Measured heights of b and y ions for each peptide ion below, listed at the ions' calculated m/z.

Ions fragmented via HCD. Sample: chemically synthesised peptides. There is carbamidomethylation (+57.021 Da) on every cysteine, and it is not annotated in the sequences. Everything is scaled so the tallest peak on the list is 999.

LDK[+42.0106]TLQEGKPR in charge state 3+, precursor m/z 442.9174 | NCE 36
175.119 [410] "y1"
229.118 [80] "b2"
229.148 [60] "y4++"
272.172 [899] "y2"
399.224 [120] "b3"
457.288 [999] "y4"
586.331 [999] "y5"
714.389 [869] "y6"
827.473 [639] "y7"
928.521 [829] "y8"

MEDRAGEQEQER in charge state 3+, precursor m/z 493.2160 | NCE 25
175.119 [40] "y1"
216.614 [10] "y3++"
261.090 [110] "b2"
304.162 [40] "y2"
330.642 [10] "b6++"
345.164 [30] "y5++"
395.163 [50] "b7++"
432.220 [120] "y3"
459.193 [70] "b8++"
523.714 [40] "b9++"
532.218 [20] "b4"
551.765 [40] "y9++"
561.263 [170] "y4"
603.255 [10] "b5"
609.279 [579] "y10++"
660.277 [30] "b6"
673.800 [999] "y11++"
689.321 [60] "y5"
789.320 [90] "b7"
917.378 [30] "b8"
1046.421 [10] "b9"

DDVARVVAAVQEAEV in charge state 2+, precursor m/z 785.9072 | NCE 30
118.086 [20] "y1"
247.129 [90] "y2"
318.166 [50] "y3"
330.130 [110] "b3"
413.725 [40] "b8++"
447.209 [50] "y4"
449.243 [220] "b9++"
498.777 [220] "b10++"
557.268 [190] "b5"
562.807 [110] "b11++"
575.267 [60] "y5"
627.328 [270] "b12++"
656.336 [100] "b6"
662.846 [30] "b13++"
755.405 [320] "b7"
826.442 [350] "b8"
897.479 [739] "b9"
996.547 [999] "b10"
1124.606 [360] "b11"
1253.648 [250] "b12"
1324.686 [200] "b13"

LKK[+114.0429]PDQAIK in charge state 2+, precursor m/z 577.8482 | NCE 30
147.113 [270] "y1"
242.186 [290] "b2"
260.197 [110] "y2"
331.234 [50] "y3"
448.253 [170] "b7++"
457.259 [240] "y7++"
459.293 [140] "y4"
484.324 [529] "b3"
504.795 [80] "b8++"
521.306 [490] "y8++"
671.372 [999] "y6"
696.404 [90] "b5"
895.500 [260] "b7"
913.510 [779] "y7"
1008.584 [190] "b8"

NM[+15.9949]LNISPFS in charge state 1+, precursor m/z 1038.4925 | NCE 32
253.118 [60] "y2"
262.086 [999] "b2"
350.171 [320] "y3"
375.170 [500] "b3"
437.203 [200] "y4"
489.213 [559] "b4"
602.297 [300] "b5"
689.329 [130] "b6"

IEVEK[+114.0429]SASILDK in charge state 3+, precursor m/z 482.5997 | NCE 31
147.113 [549] "y1"
243.134 [999] "b2"
262.140 [480] "y2"
342.202 [90] "b3"
367.208 [50] "y7++"
375.224 [400] "y3"
471.245 [220] "b4"
488.277 [270] "y8++"
552.798 [120] "y9++"
575.340 [719] "y5"
602.333 [290] "y10++"
646.377 [400] "y6"
666.854 [100] "y11++"
713.383 [80] "b5"
733.409 [709] "y7"
975.547 [210] "y8"
1104.589 [90] "y9"

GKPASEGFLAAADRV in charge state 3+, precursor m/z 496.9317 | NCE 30
118.086 [10] "y1"
186.124 [250] "b2"
266.148 [60] "y5++"
274.187 [120] "y2"
301.666 [40] "y6++"
354.214 [20] "b4"
358.208 [30] "y7++"
387.693 [20] "b8++"
389.214 [170] "y3"
441.246 [20] "b5"
444.235 [20] "b9++"
460.251 [619] "y4"
531.289 [929] "y5"
570.288 [30] "b6"
602.326 [999] "y6"
627.310 [100] "b7"
652.336 [30] "y13++"
715.410 [130] "y7"
774.378 [360] "b8"
887.462 [130] "b9"
919.500 [10] "y9"
958.499 [40] "b10"
1135.574 [20] "y11"

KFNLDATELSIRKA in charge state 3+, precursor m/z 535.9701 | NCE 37
218.150 [60] "y2"
276.171 [40] "b2"
287.687 [60] "y5++"
309.666 [30] "b5++"
344.229 [70] "y6++"
345.184 [20] "b6++"
374.251 [120] "y3"
390.214 [70] "b3"
408.751 [20] "y7++"
459.274 [30] "y8++"
487.335 [210] "y4"
494.793 [20] "y9++"
503.298 [90] "b4"
552.306 [20] "y10++"
574.367 [999] "y5"
608.848 [20] "y11++"
618.325 [220] "b5"
665.870 [20] "y12++"
687.451 [579] "y6"
689.362 [150] "b6"
739.404 [20] "y13++"
790.409 [70] "b7"
816.494 [270] "y7"
917.541 [120] "y8"
919.452 [110] "b8"
988.579 [70] "y9"
1103.605 [90] "y10"
1216.690 [20] "y11"

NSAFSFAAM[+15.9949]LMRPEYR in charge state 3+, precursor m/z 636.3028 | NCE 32
175.119 [140] "y1"
202.082 [539] "b2"
273.119 [360] "b3"
338.182 [350] "y2"
482.755 [60] "y7++"
556.273 [60] "y8++"
564.278 [100] "y4"
591.792 [170] "y9++"
627.310 [350] "y10++"
700.844 [360] "y11++"
744.360 [929] "y12++"
817.895 [999] "y13++"
853.413 [589] "y14++"
896.929 [120] "y15++"